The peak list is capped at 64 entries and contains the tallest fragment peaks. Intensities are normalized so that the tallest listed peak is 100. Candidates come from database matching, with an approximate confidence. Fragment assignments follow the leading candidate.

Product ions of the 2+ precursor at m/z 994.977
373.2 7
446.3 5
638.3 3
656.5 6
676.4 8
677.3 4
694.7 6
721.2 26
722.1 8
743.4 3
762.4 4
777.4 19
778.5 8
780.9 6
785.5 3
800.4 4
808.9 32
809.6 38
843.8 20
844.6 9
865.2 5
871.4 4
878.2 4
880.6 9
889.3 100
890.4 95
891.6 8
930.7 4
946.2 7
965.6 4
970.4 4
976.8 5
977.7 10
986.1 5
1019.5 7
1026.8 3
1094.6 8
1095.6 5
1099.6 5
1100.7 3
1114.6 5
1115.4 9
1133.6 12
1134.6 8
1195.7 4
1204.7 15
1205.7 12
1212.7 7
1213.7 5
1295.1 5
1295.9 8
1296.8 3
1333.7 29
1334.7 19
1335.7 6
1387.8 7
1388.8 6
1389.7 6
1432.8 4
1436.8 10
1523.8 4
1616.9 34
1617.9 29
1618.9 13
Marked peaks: [(446.3, "y4"), (676.4, "y6"), (777.4, "y7"), (1019.5, "y9"), (1133.6, "y10"), (1204.7, "y11"), (1333.7, "y12"), (1432.8, "y13"), (1616.9, "y15"), (808.9, "y15++"), (889.3, "y16++"), (373.2, "b3"), (656.5, "b6"), (785.5, "b7"), (970.4, "b9"), (1099.6, "b10"), (1212.7, "b11"), (638.3, "b6-H2O"), (1195.7, "b11-NH3"), (986.1, "precursor-H2O++"), (677.3, "y6 13C"), (778.5, "y7 13C"), (1100.7, "b10 13C"), (1134.6, "y10 13C"), (1205.7, "y11 13C"), (1213.7, "b11 13C"), (1334.7, "y12 13C"), (1617.9, "y15 13C")]
What it could be:
  VLC(+57.02)PSVEANEITTEAEAR	99%
Modified residues: carbamidomethylation on C3; Formula: C82H137N23O32S; Monoisotopic mass: 1987.9521 Da; Bonds covered: 11 of 17; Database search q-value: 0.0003; Taxon: Chlamydomonas reinhardtii; Observed mass: 1987.939 Da; Stretches of unproven order: V1-L2, P4-S5, T13-E14, A15-R18

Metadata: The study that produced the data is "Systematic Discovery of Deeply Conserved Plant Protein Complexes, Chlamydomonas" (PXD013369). Species: Chlamydomonas reinhardtii. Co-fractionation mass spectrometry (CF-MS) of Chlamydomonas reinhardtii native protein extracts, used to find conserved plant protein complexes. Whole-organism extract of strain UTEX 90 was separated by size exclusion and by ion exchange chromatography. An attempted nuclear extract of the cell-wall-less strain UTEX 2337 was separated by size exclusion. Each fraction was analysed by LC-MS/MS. Native lysis (liquid N2 grinding, freeze-thaw, NP40 buffer, sonication) or CelLytic PN nuclear extraction; SEC (BioSep-SEC-s4000) or mixed-bed ion exchange (PolyWAX-PolyWAX-PolyCAT); trypsin digestion (SP3 or in solution); C18 desalting; 75 min topspeed CID LC-MS/MS on Orbitrap Fusion or Fusion Lumos. The sample: run type: fraction series; strain: UTEX 2337 (cell wall-less); material: whole cells; extract: nuclear extract (CelLytic PN kit); method: size exclusion fractionation (BioSep-SEC-s4000), Orbitrap Fusion; fraction: 34. The protein sample was treated with trypsin for digestion. MS2 resolution: low (0.5 m/z tolerance).